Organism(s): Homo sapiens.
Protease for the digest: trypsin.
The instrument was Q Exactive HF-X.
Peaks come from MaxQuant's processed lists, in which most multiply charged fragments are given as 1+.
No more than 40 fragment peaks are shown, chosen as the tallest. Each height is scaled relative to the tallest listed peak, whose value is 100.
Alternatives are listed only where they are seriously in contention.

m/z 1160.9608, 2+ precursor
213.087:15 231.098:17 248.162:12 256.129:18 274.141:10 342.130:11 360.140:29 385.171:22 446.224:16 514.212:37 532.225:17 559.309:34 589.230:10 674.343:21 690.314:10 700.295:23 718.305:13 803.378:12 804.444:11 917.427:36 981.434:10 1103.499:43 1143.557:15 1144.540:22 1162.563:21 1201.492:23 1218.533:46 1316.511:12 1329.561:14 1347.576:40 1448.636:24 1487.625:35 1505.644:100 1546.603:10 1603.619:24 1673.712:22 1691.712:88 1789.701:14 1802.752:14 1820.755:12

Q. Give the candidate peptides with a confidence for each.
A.
1. TATEEWGTEDWNEDLS[+79.9663]ETK - very likely, 95%

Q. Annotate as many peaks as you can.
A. 213.087 [TE-H2O internal], 231.098 [TE internal], 248.162 [y(2)], 256.129 [b(3)-H2O], 274.141 [b(3)], 342.130 [TEE-H2O internal], 360.140 [TEE internal], 385.171 [b(4)-H2O], 446.224 [y(4)-H3PO4], 514.212 [b(5)-H2O], 532.225 [b(5)], 559.309 [y(5)-H3PO4], 674.343 [y(6)-H3PO4], 690.314 [a(6)], 700.295 [b(6)-H2O], 718.305 [b(6)], 803.378 [y(7)-H3PO4], 917.427 [y(8)-H3PO4], 1103.499 [y(9)-H3PO4], 1201.492 [y(9)], 1218.533 [y(10)-H3PO4], 1316.511 [y(10)], 1347.576 [y(11)-H3PO4], 1448.636 [y(12)-H3PO4], 1505.644 [y(13)-H3PO4], 1546.603 [y(12)], 1603.619 [y(13)], 1691.712 [y(14)-H3PO4], 1789.701 [y(14)], 1820.755 [y(15)-H3PO4]

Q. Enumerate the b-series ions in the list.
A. b3, b5 and b6.

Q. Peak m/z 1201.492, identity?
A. The signal at m/z 1201.492 is annotated y(9): the last 9 residues (WNEDLSETK), charge 1+.

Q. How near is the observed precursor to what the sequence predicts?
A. The theoretical value, m/z 1160.9601, yields a relative error of +0.6 ppm.

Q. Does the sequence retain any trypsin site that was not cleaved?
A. The peptide contains none.